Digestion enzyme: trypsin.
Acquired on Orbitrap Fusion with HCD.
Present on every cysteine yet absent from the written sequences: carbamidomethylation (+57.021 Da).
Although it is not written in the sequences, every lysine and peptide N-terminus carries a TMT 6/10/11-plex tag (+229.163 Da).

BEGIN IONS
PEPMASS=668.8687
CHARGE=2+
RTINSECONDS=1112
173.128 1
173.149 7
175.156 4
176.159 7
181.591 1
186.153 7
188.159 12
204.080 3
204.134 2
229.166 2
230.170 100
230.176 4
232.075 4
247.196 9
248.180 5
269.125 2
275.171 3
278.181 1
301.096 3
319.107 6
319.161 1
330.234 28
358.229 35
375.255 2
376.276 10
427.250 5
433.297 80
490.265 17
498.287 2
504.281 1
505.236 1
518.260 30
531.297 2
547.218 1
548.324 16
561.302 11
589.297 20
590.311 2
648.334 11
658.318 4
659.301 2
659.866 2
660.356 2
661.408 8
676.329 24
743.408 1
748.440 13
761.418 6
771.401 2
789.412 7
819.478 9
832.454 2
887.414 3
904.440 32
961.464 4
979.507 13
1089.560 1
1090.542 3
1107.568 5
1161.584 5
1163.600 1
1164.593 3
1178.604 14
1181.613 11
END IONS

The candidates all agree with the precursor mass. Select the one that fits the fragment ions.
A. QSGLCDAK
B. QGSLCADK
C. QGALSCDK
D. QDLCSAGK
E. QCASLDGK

E.

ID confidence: high
Fragment assignments:
204.080,internal CA-28
230.170,cleaved tag
232.075,internal CA
301.096,internal CAS-18
319.107,internal CAS
330.234,a(1)
358.229,b(1)
376.276,y(1)
433.297,y(2)
518.260,b(2)
531.297,y(3)-17
548.324,y(3)
561.302,a(3)
589.297,b(3)
648.334,a(4)
658.318,b(4)-18
659.301,b(4)-17
659.866,precursor-18^2
660.356,precursor-17^2
661.408,y(4)
676.329,b(4)
748.440,y(5)
761.418,a(5)
771.401,b(5)-18
789.412,b(5)
819.478,y(6)
887.414,b(6)-17
904.440,b(6)
961.464,b(7)
979.507,y(7)